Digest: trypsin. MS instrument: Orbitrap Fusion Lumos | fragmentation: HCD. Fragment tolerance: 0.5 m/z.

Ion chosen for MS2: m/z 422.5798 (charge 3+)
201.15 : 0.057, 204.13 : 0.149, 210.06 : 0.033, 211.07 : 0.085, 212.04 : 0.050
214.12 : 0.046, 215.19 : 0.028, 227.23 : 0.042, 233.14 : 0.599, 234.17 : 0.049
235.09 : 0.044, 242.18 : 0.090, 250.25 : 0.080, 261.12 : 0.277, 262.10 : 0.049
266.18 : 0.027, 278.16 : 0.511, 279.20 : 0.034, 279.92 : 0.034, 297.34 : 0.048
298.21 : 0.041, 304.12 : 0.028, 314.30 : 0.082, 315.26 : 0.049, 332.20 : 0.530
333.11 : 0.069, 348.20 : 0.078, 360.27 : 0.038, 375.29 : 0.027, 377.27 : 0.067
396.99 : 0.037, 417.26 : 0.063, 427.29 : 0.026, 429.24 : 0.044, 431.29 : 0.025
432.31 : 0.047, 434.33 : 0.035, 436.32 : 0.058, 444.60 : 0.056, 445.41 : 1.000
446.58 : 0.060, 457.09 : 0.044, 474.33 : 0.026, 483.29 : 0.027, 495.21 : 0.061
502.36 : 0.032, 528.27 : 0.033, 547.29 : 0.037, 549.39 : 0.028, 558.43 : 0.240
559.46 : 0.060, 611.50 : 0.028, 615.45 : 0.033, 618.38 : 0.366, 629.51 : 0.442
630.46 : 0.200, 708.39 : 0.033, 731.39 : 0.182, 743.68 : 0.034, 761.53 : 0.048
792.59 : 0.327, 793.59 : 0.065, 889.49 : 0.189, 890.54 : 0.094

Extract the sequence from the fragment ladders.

Precursor record: m/z 422.5798 | charge 3+ | neutral mass 1264.718 Da.

y-ion ladder, read starting at the C-terminus, from H2O plus a proton (19.018):
y2 204.13: +185.11 = maybe A + N, or G + K/Q; order not shown
y3 332.20: +128.07 = K/Q
y5 558.43: +226.23 = maybe E + P, or L/I + L/I; order not shown
y6 629.51: +71.08 = A
y7 792.59: +163.08 = Y
y8 889.49: +96.90 = P
The whole peptide (MH+) lies 376.23 above the last y ion, matching a gap of unknown composition

In the b series, reading runs from the N-terminus and begins at a proton (1.007):
b2 278.16: +277.15 = maybe N + Y; order not shown
b3 377.27: +99.11 = V
b4 474.33: +97.06 = P
b6 708.39: +234.06 = maybe A + Y, or F + S, or H + P, or M(+15.99) + S; order not shown

From these steps alone: <277.15>VPYA<226.23>(K/Q)<185.11>.

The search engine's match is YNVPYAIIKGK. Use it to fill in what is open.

277.15 Da is YN, whose residues add up to 277.106.
226.23 Da is II, whose residues add up to 226.168.
185.11 Da is GK, whose residues add up to 185.116.
Calculated mass 1264.718 Da; observed 1264.718 Da.

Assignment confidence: 99%
Ions assigned:
204.13 → y2
250.25 → a2
261.12 → b2-NH3
278.16 → b2
279.92 → y5 2+
314.30 → y3-H2O
332.20 → y3
377.27 → b3
396.99 → y7 2+
445.41 → y4 or y8 2+
474.33 → b4
558.43 → y5
559.46 → y5 isotope
629.51 → y6
630.46 → y6 isotope
708.39 → b6
792.59 → y7
793.59 → y7 isotope
889.49 → y8
890.54 → y8 isotope